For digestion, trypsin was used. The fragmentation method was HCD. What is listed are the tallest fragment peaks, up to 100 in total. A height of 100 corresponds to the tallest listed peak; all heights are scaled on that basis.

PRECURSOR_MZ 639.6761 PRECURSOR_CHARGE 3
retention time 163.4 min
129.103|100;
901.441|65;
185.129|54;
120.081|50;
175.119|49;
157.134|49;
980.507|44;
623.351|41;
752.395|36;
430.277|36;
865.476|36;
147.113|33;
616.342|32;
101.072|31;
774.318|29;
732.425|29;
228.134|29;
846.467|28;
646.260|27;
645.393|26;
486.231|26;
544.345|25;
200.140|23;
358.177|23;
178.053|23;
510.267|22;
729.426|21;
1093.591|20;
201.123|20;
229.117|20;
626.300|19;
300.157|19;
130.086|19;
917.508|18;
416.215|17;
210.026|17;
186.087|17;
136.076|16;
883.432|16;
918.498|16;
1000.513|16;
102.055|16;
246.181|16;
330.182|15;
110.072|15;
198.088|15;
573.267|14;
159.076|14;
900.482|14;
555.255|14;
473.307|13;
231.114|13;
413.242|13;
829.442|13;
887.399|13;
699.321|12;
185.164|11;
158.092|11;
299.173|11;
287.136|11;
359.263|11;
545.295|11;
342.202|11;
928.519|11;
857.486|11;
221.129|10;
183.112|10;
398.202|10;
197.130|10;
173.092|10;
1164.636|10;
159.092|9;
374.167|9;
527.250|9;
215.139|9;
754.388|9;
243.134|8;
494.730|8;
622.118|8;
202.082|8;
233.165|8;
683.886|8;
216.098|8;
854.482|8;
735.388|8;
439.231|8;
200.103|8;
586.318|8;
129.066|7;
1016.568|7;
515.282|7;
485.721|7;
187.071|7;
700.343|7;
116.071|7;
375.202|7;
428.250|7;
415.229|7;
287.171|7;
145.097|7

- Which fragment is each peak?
  * 147.113 = y1 +K
* 246.181 = y2 +V
* 359.263 = y3 +L
* 473.307 = y4 +N
* 544.345 = y5 +A
* 645.393 = y6 +T
* 732.425 = y7 +S
* 846.467 = y8 +N
* 917.508 = y9 +A
* 1016.568 = y10 +V
* 358.177 = b3 +[Gln->pyro-Glu]-QFV
* 486.231 = b4 +Q
* 573.267 = b5 +S
* 901.441 = b8 +AKE
* 1000.513 = b9 +V
* 129.103 = y1-H2O
* 130.086 = y1-NH3
* 829.442 = y8-NH3
* 415.229 = y8-NH3++
* 900.482 = y9-NH3
* 555.255 = b5-H2O
* 754.388 = b7-H2O
* 883.432 = b8-H2O
* 231.114 = a2
* 330.182 = a3
* 287.136 = QSA internal
* 287.171 = SAK internal
* 299.173 = ANL internal
* 300.157 = EVA internal
* 374.167 = ANST internal
* 375.202 = FVQ internal
* 416.215 = SAKE internal
* 428.250 = AKEV internal
* 101.072 = immonium Q
* 102.055 = immonium E
* 120.081 = immonium F

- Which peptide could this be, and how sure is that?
  [Gln->pyro-Glu]-QFVQSAKEVANSTANLVK - 0.99

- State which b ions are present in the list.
  b3, b4, b5, b8 and b9.